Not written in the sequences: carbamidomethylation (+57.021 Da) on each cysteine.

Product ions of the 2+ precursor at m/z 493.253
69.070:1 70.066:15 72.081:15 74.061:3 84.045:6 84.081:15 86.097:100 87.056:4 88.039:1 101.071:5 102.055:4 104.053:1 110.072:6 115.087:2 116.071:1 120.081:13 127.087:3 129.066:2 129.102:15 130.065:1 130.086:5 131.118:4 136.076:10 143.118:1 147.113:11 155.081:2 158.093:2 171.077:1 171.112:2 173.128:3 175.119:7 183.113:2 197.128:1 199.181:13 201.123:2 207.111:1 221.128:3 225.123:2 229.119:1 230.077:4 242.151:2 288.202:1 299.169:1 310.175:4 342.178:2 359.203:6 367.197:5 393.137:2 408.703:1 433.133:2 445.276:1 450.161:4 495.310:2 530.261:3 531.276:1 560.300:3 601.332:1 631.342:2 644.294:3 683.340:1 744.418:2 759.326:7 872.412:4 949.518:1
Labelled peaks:
mz,ion
147.11,y1
310.18,y2
367.20,y3
530.26,y4
644.29,y5
759.33,y6
872.41,y7
129.10,y1-H2O
130.09,y1-NH3
199.18,a2
201.12,internal-LD-CO
229.12,internal-LD
230.08,internal-DN
393.14,internal-DNY
450.16,internal-DNYG
84.08,immonium K-NH3
86.10,immonium L/I
87.06,immonium N
88.04,immonium D
136.08,immonium Y
Candidates:
1. LLDNYGYK	99%
Modified residues: none | Chemical formula: C46H68N10O14 | Intensity explained: 60% | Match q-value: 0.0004 | Order not fixed by the main ion series: none

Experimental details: Digest: trypsin. The measurements used Q Exactive as the mass spectrometer and HCD for fragmentation.